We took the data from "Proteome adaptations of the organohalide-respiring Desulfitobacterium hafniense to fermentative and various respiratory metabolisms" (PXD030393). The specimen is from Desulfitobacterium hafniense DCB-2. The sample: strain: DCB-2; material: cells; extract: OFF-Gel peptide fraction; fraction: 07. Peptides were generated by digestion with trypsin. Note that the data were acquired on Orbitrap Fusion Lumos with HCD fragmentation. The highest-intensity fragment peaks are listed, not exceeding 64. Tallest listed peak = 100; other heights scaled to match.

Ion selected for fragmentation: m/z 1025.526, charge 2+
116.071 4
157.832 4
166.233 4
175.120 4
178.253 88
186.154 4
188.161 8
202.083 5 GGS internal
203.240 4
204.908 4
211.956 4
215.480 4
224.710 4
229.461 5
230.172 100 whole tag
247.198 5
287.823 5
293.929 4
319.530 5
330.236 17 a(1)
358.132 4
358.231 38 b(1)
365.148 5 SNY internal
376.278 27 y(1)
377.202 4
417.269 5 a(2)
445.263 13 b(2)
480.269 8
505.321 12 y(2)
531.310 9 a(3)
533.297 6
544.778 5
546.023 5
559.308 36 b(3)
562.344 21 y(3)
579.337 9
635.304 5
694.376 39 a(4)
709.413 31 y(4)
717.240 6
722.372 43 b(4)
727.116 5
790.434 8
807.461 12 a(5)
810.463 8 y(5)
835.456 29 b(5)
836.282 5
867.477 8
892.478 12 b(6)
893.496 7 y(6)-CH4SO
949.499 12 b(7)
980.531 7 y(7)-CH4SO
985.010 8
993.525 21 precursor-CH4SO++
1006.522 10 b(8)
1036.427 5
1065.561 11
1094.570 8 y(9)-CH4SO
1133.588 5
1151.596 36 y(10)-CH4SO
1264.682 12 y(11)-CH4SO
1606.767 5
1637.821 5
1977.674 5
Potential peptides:
1) (tmt)-QSNYIGGGSM(ox)TFGEK(tmt): 0.99
PTMs: a TMT 6/10/11-plex tag on the N-terminus, oxidation on M10 and a TMT 6/10/11-plex tag on K15; Elemental formula: C83[13C]8H142N20[15N]2O29S; Calculated monoisotopic mass: 2049.0243 Da; Residues the ladder does not order: S9-M10